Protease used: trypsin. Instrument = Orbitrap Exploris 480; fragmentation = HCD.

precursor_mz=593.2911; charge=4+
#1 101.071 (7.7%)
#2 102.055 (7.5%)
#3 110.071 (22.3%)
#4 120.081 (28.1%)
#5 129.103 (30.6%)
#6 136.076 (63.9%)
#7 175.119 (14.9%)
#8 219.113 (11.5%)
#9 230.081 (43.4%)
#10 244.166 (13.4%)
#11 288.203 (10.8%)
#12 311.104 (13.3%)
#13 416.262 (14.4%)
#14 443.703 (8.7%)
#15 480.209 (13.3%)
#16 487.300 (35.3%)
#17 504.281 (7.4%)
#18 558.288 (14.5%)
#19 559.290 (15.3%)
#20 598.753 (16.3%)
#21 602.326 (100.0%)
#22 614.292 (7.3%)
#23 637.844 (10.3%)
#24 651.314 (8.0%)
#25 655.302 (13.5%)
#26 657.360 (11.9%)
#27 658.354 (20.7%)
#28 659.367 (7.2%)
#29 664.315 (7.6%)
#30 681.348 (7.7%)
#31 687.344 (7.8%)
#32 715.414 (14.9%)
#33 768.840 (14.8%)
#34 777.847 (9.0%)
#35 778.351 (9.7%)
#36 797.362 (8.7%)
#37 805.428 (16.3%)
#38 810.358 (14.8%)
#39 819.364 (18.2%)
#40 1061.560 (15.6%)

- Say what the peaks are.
  Q immonium at 101.071, H immonium at 110.071, Y immonium at 136.076, y1 at 175.119, y2 at 288.203, b2 at 311.104, y3 at 416.262, y4 at 487.300, b10^2+ at 598.753, y5 at 602.326, y19^3+ at 687.344, y6 at 715.414, b14-H2O^2+ at 768.840, b14^2+ at 777.847, b14^2+ 13C at 778.351, b15-H2O^2+ at 819.364, y10 at 1061.560

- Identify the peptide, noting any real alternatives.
  1. YM(ox)PNHAMTPHISGTTIDAQLR (prob. 90%)
2. YMPNHAM(ox)TPHISGTTIDAQLR (prob. 10%)
Positional isomers that this scan does not fully resolve.